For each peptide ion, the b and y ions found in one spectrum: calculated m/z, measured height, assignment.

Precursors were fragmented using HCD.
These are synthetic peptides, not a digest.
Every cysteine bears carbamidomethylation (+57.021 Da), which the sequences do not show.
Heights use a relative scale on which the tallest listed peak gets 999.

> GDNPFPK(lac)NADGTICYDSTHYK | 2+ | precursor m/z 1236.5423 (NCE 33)
173.056 157 b2
287.099 999 b3
310.176 389 y2
384.151 693 b4
447.235 469 y3
531.220 156 b5
548.283 179 y4
635.315 574 y5
750.342 373 y6
913.405 273 y7
1344.589 213 y11

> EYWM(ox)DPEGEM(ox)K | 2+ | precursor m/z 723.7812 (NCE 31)
147.113 135 y1
293.113 104 b2
294.148 134 y2
305.131 6 y5(2+)
353.657 6 y6(2+)
423.191 23 y3
479.193 64 b3
480.212 169 y4
484.689 10 y8(2+)
577.728 113 y9(2+)
609.255 47 y5
626.228 38 b4
659.260 112 y10(2+)
706.308 999 y6
741.255 8 b5
821.335 263 y7
838.308 4 b6
968.370 160 y8
1154.449 76 y9
1317.513 1 y10

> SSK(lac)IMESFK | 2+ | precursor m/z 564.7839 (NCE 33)
147.113 229 y1
175.071 121 b2
294.181 240 y2
321.152 10 y5(2+)
375.187 349 b3
381.213 362 y3
477.752 111 y7(2+)
488.271 43 b4
510.256 253 y4
521.268 34 y8(2+)
619.312 7 b5
641.296 917 y5
748.355 5 b6
754.380 999 y6
954.496 373 y7
1041.529 44 y8

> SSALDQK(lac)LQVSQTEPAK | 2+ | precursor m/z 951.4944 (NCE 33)
147.113 222 y1
218.150 95 y2
246.108 450 b3
315.203 999 y3
359.193 124 b4
444.245 128 y4
474.219 85 b5
545.293 184 y5
673.352 121 y6
760.384 791 y7
802.394 154 b7
859.452 475 y8
915.478 86 b8
987.511 673 y9
1100.595 797 y10
1142.605 129 b10
1300.711 438 y11
1428.769 157 y12
1543.796 330 y13

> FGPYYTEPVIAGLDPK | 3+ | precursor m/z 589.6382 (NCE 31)
147.113 140 y1
205.097 106 b2
244.166 999 y2
265.153 10 y5(2+)
302.150 132 b3
357.213 14 y7(2+)
359.193 73 y3
465.213 38 b4
472.277 43 y4
529.298 271 y5
600.335 251 y6
628.277 60 b5
713.419 339 y7
729.324 8 b6
781.909 10 y14(2+)
812.488 71 y8
858.367 182 b7
955.420 16 b8
1054.488 120 b9

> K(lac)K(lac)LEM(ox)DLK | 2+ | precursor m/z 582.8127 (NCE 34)
147.113 826 y1
260.197 891 y2
375.224 129 y3
395.704 47 b5(2+)
401.239 919 b2
514.324 434 b3
522.259 139 y4
643.366 197 b4
651.302 385 y5
764.386 999 y6
790.401 144 b5
905.428 278 b6
964.502 541 y7

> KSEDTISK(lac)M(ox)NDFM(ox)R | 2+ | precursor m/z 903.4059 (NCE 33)
175.119 999 y1
216.134 171 b2
345.177 282 b3
460.204 527 b4
469.223 397 y3
561.251 223 b5
674.336 475 b6
845.328 219 y6
1132.476 651 y8
1245.560 191 y9

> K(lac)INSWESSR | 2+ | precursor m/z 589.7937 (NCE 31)
175.119 105 y1
258.145 13 b4(2+)
314.207 154 b2
349.183 128 y3
376.172 7 y6(2+)
428.250 70 b3
459.222 2 b7(2+)
478.226 125 y4
489.736 12 y8(2+)
515.282 31 b4
664.305 124 y5
751.337 167 y6
830.404 2 b6
865.380 999 y7
978.464 209 y8

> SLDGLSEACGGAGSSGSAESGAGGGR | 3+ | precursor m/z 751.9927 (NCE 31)
175.119 665 y1
201.123 338 b2
232.140 48 y2
281.141 11 y7(2+)
289.162 122 y3
316.150 132 b3
346.183 227 y4
373.172 214 b4
381.180 57 y9(2+)
417.220 129 y5
424.696 28 y10(2+)
453.207 51 y11(2+)
474.242 543 y6
486.256 105 b5
496.723 76 y12(2+)
561.274 999 y7
568.750 33 y14(2+)
604.269 9 y15(2+)
661.290 30 y17(2+)
690.317 694 y8
741.305 86 y18(2+)
761.354 314 y9
773.368 24 b8
776.824 23 y19(2+)
848.386 265 y10
905.407 279 y11
941.403 13 y22(2+)
992.439 185 y12
1047.441 33 b11
1079.471 80 y13
1118.478 111 b12
1136.493 148 y14
1175.500 31 b13
1262.532 26 b14
1321.573 74 y17
1349.564 18 b15
1406.585 15 b16
1481.603 68 y18